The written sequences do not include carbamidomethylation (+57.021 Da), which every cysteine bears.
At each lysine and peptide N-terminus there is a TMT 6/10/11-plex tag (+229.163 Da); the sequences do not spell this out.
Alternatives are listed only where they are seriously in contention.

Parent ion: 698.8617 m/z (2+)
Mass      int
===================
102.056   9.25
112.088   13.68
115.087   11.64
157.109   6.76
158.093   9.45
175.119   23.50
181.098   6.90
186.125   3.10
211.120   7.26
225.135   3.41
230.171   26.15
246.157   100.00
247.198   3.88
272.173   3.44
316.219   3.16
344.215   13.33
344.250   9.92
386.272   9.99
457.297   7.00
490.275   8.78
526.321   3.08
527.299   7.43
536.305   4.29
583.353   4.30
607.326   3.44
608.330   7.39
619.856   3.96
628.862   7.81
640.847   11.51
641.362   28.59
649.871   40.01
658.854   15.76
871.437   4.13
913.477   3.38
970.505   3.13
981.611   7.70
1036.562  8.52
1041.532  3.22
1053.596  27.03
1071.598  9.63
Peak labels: y2 = 246.157 | p-98(2+) = 649.871 | b7-98 = 1053.596 | intact tag = 230.171 | y1 = 175.119 | immonium R-17 = 112.088 | b1 = 386.272 | y1-17 = 158.093 | immonium E = 102.056 | b7-98(2+) = 527.299 | y1-18 = 157.109 | b3-98 = 583.353 | y8-98 = 913.477
Rank 1: RQS[Phospho]LIEDAR
P(correct): 99%
Close rivals: nothing close
PTMs: phosphorylation on S3
Molecular formula: C52[13C]4H99N17[15N]O21P
Precursor error: +1.0 ppm
Bond coverage: 3 of 8
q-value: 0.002
Observed mass: 1395.709 Da

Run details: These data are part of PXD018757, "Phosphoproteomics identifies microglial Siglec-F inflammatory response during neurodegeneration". The sample was obtained from Mus musculus. Urea lysis, trypsin digestion, TMT 6/10-plex labelling, pTyr IP plus IMAC, pSer/pThr motif IP, high-pH fractionation, Fe-NTA; nanoLC-MS/MS on Q Exactive Plus/HF-X Orbitrap, HCD. Sample details: method: TMT labelled, phosphopeptide enrichment, LC-MS/MS. For digestion, trypsin was used. Fragmented using HCD.